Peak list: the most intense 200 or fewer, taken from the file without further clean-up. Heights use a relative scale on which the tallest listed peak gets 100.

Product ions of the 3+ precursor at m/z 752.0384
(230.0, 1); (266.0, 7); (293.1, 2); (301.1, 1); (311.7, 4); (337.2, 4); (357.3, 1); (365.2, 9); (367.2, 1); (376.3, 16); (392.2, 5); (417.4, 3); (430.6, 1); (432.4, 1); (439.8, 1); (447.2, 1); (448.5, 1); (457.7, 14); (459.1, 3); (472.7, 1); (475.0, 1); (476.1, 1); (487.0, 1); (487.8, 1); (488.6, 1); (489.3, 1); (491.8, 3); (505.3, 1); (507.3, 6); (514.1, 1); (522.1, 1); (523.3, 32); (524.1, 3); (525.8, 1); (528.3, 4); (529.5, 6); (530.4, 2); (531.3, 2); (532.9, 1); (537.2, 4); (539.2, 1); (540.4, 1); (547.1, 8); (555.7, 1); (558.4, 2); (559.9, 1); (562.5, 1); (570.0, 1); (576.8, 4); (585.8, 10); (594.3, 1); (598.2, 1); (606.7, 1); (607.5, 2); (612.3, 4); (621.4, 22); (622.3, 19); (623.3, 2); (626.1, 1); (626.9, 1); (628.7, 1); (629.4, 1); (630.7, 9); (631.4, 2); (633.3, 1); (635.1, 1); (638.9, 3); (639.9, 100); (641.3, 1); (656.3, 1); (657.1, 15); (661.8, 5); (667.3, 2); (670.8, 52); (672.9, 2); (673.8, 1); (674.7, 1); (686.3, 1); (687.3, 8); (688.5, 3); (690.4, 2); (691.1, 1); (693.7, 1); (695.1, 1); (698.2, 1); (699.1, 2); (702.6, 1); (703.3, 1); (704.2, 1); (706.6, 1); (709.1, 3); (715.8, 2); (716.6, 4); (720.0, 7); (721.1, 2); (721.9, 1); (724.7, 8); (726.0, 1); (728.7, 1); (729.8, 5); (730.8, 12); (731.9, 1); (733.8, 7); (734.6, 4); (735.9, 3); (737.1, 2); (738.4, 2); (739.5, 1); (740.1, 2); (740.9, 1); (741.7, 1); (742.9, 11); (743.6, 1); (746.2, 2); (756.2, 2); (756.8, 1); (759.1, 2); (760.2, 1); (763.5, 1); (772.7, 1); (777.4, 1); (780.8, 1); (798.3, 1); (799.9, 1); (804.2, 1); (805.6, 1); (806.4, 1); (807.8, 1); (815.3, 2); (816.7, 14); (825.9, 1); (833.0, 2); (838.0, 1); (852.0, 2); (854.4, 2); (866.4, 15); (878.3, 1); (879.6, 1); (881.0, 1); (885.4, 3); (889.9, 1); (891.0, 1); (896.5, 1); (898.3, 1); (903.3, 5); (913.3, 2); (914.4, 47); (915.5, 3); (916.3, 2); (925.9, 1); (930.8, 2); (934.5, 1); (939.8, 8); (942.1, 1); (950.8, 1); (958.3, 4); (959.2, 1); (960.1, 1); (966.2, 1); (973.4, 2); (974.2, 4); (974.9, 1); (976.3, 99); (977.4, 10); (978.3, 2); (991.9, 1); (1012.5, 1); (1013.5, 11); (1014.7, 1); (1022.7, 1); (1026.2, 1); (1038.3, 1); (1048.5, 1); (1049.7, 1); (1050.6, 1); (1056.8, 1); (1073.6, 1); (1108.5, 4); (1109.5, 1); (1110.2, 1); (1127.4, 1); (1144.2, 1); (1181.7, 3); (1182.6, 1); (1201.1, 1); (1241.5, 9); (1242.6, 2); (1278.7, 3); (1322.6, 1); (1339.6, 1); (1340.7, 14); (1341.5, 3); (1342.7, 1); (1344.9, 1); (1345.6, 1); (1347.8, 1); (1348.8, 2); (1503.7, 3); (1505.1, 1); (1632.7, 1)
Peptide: [+229.1629]-MDAPDGC[+57.0215]PPAVYEVM[+15.9949]K[+229.1629], very strong, 99%
Chemical formula: C92[13C]8H158N20[15N]2O30S3 | Precursor mass error: +2.1 ppm | Backbone bonds with an ion: 11 of 15 | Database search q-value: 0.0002 | Protein's organism: Mus musculus | Measured neutral mass: 2253.093 Da | Order not fixed by the main ion series: M1-A3, P4-G6
Matched peaks: [(311.7, "y3++"), (376.3, "y1"), (457.7, "y5++"), (507.3, "y6++"), (523.3, "y2"), (524.1, "y2 M+1"), (528.3, "b8-H2O++"), (537.2, "b8++"), (547.1, "b3"), (576.8, "b9-H2O++"), (585.8, "b9++"), (612.3, "b10-H2O++"), (621.4, "b10++"), (622.3, "y3"), (623.3, "y3 M+1"), (639.9, "y9++"), (661.8, "b11-H2O++"), (670.8, "b11++"), (720.0, "y10++"), (816.7, "b13++"), (854.4, "y13++"), (866.4, "b14++"), (914.4, "y5"), (915.5, "y5 M+1"), (958.3, "b7-H2O"), (959.2, "b7-H2O M+1"), (976.3, "b7"), (977.4, "b7 M+1"), (1013.5, "y6"), (1181.7, "y8"), (1182.6, "y8 M+1"), (1241.5, "b10"), (1242.6, "b10 M+1"), (1278.7, "y9"), (1340.7, "b11"), (1341.5, "b11 M+1"), (1503.7, "b12")]

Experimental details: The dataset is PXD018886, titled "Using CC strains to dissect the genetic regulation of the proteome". Organism: Mus musculus. The proteins underwent trypsin digestion. Note that the data were acquired on Orbitrap Fusion Lumos with CID fragmentation. Fragment tolerance: 0.5 m/z.